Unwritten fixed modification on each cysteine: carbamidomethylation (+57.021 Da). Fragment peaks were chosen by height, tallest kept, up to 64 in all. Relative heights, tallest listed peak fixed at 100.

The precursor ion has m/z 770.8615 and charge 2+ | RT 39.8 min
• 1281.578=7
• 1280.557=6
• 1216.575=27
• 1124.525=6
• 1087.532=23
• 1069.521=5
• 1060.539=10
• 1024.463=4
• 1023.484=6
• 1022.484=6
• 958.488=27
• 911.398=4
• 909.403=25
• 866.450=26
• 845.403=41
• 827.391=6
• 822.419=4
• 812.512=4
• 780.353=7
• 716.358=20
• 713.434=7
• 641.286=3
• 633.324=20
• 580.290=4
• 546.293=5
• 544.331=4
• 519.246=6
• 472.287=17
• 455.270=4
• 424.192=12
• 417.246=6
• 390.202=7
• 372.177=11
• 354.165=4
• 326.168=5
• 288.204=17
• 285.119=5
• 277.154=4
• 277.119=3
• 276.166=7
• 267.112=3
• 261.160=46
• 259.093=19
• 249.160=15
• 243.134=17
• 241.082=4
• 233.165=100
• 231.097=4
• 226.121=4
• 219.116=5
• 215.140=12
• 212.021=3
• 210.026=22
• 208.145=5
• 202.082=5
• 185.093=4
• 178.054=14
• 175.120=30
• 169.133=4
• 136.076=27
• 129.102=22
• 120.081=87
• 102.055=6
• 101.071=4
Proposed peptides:
- FLEEIEM[Oxidation]SEEIR, probability 0.99
Modifications: oxidation on M7; Elemental formula: C66H105N15O25S; Precursor error: -2.7 ppm; Intensity explained: 67%; Bonds covered: 10 of 11; Protein: Dynein axonemal heavy chain 7 (DNAH7, Q8WXX0); Protein positions: 2516-2527; Order not shown by the fragments: F1-L2
Identified fragments:
175.120  y1
288.204  y2
417.246  y3
546.293  y4
633.324  y5
780.353  y6
909.403  y7
1022.484  y8
1280.557  y10
261.160  b2
390.202  b3
519.246  b4
716.358  y6-CH4SO
845.403  y7-CH4SO
958.488  y8-CH4SO
1087.532  y9-CH4SO
1216.575  y10-CH4SO
233.165  a2
215.140  internal-LE-CO
231.097  internal-EE-CO
241.082  internal-EE-H2O
243.134  internal-LE
259.093  internal-EE
354.165  internal-LEE-H2O
372.177  internal-LEE
102.055  imm(E)
120.081  imm(F)
1023.484  y8 isotope

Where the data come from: Sample origin: Homo sapiens. Conditions of this sample: material: ejaculated spermatozoa. Digested with trypsin. For these spectra the fragmentation method was HCD.